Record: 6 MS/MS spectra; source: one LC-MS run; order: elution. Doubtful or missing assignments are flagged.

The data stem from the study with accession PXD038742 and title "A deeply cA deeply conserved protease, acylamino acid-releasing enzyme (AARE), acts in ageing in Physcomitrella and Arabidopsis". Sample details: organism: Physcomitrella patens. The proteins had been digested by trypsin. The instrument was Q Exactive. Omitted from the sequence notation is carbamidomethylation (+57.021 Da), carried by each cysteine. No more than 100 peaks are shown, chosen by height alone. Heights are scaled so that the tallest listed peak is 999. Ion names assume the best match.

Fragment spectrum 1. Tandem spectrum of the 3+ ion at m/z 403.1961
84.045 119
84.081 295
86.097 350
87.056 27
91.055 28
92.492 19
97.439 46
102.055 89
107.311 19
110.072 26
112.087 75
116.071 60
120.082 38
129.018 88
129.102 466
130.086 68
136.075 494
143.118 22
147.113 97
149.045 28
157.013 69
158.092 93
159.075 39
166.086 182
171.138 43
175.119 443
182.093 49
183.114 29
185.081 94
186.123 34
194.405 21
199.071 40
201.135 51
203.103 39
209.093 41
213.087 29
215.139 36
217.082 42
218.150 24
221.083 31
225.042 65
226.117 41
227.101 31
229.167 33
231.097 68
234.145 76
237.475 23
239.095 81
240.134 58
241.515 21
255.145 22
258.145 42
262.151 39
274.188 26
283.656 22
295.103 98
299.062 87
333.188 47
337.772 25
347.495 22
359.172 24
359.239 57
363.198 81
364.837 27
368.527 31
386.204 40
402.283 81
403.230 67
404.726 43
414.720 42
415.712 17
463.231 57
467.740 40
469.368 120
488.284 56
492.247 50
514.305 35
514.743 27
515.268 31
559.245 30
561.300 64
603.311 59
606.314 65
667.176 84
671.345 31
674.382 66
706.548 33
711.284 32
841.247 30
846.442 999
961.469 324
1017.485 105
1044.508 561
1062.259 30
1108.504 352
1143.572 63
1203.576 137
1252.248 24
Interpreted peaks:
immonium E-H2O: 84.045
immonium L/I: 86.097
immonium E: 102.055
immonium R-NH3: 112.087
y1-NH3: 158.092
y1: 175.119
b2-CH4SO: 183.114
y3: 359.239
y7-H2O++: 414.720
y4: 488.284
y5: 603.311
y7: 846.442
y8: 961.469
y9-CH4SO: 1044.508
y9: 1108.504
Putative IDs: {"VM[+15.9949]DSRDEAIR": 0.90}
Chemical formula: C47H82N16O19S
Theoretical neutral mass: 1206.5663 Da
Intensity explained: 41%
Cleavages seen: 7 of 9

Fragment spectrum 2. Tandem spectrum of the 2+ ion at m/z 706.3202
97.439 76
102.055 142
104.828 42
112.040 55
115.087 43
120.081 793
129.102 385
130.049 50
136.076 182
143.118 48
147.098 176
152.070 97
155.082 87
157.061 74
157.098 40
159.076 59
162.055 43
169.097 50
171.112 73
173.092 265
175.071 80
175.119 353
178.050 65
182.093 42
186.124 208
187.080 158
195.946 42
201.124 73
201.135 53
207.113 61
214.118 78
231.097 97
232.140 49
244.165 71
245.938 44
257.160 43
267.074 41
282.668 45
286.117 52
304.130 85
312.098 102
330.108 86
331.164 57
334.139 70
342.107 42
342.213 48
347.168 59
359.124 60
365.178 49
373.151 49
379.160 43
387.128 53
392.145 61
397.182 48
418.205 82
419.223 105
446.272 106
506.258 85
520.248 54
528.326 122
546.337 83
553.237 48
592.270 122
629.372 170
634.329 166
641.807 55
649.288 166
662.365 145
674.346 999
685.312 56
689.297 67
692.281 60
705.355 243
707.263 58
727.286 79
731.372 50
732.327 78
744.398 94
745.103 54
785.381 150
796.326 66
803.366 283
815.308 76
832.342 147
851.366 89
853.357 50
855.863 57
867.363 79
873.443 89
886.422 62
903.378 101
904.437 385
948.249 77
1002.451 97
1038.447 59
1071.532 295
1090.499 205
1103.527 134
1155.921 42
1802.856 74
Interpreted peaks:
immonium E: 102.055
immonium F: 120.081
y1-H2O: 129.102
b2-H2O: 157.061
b2: 175.071
b3-H2O: 304.130
int(FGE): 334.139
b4: 379.160
y4: 419.223
y5: 506.258
y7: 674.346
y8-H2O: 785.381
y9-H2O: 886.422
y9: 904.437
y11: 1090.499
Putative IDs: {"SSFGETEPASNGTK": 0.95}
Chemical formula: C58H90N16O25
Theoretical neutral mass: 1410.6263 Da
Intensity explained: 32%
Cleavages seen: 7 of 13
Source protein: MI domain-containing protein (LOC112278360, A0A2K1IAX4)

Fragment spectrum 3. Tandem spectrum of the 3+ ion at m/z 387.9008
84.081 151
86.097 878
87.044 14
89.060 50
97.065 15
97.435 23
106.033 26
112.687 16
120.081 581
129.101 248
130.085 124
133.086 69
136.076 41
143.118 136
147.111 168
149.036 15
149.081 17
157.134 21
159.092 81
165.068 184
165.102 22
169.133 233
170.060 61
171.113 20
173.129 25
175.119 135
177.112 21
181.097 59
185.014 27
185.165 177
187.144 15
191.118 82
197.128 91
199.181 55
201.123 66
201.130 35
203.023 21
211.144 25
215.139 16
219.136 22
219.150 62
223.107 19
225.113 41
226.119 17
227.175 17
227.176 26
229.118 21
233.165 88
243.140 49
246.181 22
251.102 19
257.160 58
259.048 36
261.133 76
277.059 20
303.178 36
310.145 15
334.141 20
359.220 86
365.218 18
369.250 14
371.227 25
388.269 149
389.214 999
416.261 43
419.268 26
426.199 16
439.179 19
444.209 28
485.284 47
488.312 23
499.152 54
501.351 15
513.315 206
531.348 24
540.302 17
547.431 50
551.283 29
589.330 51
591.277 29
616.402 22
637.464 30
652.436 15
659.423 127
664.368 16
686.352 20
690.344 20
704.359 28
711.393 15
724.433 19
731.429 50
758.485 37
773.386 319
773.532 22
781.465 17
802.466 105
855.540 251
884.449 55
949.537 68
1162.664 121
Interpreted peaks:
immonium K-NH3: 84.081
immonium L/I: 86.097
immonium F: 120.081
y1-H2O: 129.101
y1-NH3: 130.085
y1: 147.111
a2: 185.165
y2: 246.181
int(FAD): 334.141
int(KEI): 371.227
int(ADKE): 444.209
y4: 488.312
y5: 616.402
y6: 731.429
y7: 802.466
y8: 949.537
Putative IDs: {"IVFADKEIVK": 0.95}
Chemical formula: C55H92N12O15
Theoretical neutral mass: 1160.6805 Da
Intensity explained: 33%
Cleavages seen: 7 of 9
Source protein: Translation initiation factor eIF2B subunit delta (LOC112272729, A0A2K1IXZ0)

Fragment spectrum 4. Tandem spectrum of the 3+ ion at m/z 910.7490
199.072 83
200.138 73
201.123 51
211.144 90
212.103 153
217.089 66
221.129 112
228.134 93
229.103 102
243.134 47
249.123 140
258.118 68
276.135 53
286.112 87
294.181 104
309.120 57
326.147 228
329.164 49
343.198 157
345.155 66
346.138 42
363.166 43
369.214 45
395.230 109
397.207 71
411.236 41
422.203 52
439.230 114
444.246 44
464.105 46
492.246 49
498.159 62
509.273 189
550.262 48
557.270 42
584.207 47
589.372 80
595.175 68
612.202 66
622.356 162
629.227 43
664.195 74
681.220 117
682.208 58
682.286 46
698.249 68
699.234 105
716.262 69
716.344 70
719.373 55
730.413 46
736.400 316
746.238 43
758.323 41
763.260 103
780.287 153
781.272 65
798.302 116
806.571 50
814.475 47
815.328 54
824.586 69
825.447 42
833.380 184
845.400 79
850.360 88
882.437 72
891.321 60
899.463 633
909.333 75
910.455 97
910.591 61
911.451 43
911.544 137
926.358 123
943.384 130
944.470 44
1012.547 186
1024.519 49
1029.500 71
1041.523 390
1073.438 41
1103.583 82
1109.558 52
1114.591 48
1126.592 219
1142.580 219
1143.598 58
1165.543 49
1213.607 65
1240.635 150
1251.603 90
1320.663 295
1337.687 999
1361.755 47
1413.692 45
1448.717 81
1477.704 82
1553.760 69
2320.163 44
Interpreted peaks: no ion series assigned
Putative IDs: none found
Seems to contain ions of: GIDRDFEPVLSM[+15.9949]TPLN (2+, m/z 910.45): y3 343.198, y4 444.246, b5 557.270, b7 833.380, b9 1029.500, b10 1142.580, b13 1477.704

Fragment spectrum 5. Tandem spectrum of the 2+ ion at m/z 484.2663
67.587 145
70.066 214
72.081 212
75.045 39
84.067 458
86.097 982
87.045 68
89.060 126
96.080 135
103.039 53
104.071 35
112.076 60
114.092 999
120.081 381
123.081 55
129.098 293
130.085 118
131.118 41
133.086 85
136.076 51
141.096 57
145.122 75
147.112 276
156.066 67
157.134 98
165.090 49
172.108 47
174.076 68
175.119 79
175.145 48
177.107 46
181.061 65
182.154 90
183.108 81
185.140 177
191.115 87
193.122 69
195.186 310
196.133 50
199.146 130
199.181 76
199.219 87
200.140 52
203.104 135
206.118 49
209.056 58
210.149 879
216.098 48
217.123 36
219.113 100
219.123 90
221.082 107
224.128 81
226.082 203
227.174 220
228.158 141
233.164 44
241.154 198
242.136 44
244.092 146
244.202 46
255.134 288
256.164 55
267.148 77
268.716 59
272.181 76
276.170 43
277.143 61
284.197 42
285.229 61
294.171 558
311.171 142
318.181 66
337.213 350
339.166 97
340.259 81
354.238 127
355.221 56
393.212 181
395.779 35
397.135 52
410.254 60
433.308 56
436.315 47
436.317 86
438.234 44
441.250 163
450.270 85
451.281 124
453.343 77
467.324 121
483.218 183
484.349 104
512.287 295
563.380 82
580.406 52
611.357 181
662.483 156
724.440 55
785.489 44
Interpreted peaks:
immonium V: 72.081
immonium L/I: 86.097
immonium F: 120.081
y1-NH3: 130.085
y1: 147.112
a2: 216.098
b2-H2O: 226.082
b2: 244.092
y2-H2O: 276.170
int(IVA): 284.197
int(VAF): 318.181
b3-H2O: 339.166
b4-H2O: 438.234
y3: 441.250
y4: 512.287
y5: 611.357
y6: 724.440
Putative IDs: {"ENIVAFFK": 0.85, "other": 0.15}
Chemical formula: C47H70N10O12
Theoretical neutral mass: 966.5175 Da
Intensity explained: 24%
Cleavages seen: 5 of 7
Source protein: DNA-directed RNA polymerase III subunit RPC9 (LOC112273926, A9SXE5)

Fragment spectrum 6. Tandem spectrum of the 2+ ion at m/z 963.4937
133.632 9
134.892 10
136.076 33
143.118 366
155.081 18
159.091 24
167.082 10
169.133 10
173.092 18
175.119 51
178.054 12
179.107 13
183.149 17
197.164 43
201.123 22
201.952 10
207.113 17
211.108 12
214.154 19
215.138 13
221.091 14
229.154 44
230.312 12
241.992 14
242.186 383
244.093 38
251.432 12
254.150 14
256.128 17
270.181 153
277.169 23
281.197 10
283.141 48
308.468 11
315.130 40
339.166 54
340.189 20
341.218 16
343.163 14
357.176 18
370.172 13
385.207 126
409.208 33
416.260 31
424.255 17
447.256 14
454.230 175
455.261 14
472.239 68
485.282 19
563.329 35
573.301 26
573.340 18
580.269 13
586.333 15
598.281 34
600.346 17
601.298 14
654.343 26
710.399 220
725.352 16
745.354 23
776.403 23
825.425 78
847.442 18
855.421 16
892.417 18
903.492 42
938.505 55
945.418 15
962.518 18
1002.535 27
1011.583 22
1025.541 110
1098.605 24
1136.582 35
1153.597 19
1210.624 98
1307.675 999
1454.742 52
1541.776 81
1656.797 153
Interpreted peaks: no ion series assigned
Putative IDs: not identified